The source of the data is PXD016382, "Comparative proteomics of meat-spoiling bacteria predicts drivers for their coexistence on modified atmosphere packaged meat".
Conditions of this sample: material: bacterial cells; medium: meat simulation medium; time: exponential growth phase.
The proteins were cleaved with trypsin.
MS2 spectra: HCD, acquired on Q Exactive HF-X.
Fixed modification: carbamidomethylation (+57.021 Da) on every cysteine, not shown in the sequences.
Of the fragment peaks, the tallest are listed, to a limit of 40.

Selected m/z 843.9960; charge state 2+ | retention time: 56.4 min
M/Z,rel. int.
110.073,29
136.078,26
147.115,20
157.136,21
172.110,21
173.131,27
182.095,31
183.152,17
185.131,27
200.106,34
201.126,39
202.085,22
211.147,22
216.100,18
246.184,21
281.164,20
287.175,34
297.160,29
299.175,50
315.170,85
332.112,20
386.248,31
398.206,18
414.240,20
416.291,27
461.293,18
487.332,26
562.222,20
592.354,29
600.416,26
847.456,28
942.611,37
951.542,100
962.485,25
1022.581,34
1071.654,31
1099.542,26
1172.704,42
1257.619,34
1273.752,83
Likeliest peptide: VTGGVTTETQILAGIVK
Confidence: confident, 99%
PTMs: none
Chemical formula: C74H131N19O25
Intensity explained: 51%
Bond coverage: 11 of 16
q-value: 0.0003
Observed mass: 1685.977 Da
Annotated peaks: 315.170: b4 | 1273.752: y12 | 1172.704: y11 | 201.126: b2 | 942.611: y9 | 287.175: a4 | 386.248: a5 | 1071.654: y10 | 297.160: b4-H2O | 185.131: int(LA) | 416.291: y4 | 173.131: a2 | 487.332: y5 | 600.416: y6 | 246.184: y2 | 157.136: int(LA-CO) | 414.240: b5 | 147.115: y1 | 216.100: int(TGG)
Another precursor seems to contribute: QAVPLIHPQAPLVGTGMEYISAHDSGAALICR [z=4] - 200.106: b2 | 299.175: b3 | 847.456: y8 | 962.485: y9 | 1099.542: y10 | 1257.619: y12